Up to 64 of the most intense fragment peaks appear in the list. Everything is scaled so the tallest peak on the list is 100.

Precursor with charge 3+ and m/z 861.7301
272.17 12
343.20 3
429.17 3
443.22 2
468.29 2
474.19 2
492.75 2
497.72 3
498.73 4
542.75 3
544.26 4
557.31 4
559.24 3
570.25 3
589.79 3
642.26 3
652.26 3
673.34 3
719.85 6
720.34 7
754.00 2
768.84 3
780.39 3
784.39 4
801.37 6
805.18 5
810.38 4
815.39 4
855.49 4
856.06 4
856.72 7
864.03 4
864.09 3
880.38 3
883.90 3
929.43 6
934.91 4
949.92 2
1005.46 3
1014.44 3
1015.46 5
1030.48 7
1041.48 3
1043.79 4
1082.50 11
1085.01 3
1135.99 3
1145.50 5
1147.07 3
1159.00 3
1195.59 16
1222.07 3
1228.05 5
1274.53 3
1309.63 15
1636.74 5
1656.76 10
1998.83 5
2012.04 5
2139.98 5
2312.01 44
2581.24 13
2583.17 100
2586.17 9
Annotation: y2 +PR (272.17), y5 +LGD (557.31), y7 +DE (801.37), y8 +Q (929.43), y9 +T (1030.48), y10 +D (1145.50), y11 +E (1274.53), y18^2+ (1005.46), y22^2+ (1228.05), b4 (443.22), b6 +MV (673.34), b7 +H (810.38), b10 +SNA (1082.50), b11 +L (1195.59), b12 +N (1309.63), b13^2+ +E (719.85), b19 (2139.98), b21 +GD (2312.01), b9-NH3^2+ (497.72), b11-NH3^2+ (589.79), b14-NH3^2+ (768.84), b15-H2O (1636.74), precursor-NH3^3+ (856.06), precursor (2583.17)
What it could be:
1. KDAQMVHSNALNEDTQDELGDPR	confident
Modifications: none
Elemental formula: C104H167N33O42S
Calculated mass: 2582.1667 Da
Error: +0.7 ppm
Share of listed intensity explained: 63%
Backbone bonds with an ion: 15 of 22
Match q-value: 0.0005
Source protein: Alpha-2-macroglobulin receptor-associated protein (Lrpap1, P55302)
Protein positions: 131-153
Residues the ladder does not order: D2-Q4, S8-A10, D17-E18, G20-D21, P22-R23

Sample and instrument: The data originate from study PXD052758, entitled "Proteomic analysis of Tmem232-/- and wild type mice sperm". Taxon: Mus musculus. Sample details: material: sperm from caudal epididymis; time: 8 weeks old; multiplexed genotypes: Tmem232 knockout and wild type. Peptides were produced with trypsin as the protease. The instrument was timsTOF Pro. The peak lists were processed by MaxQuant, which moves fragments of known charge to their 1+ m/z.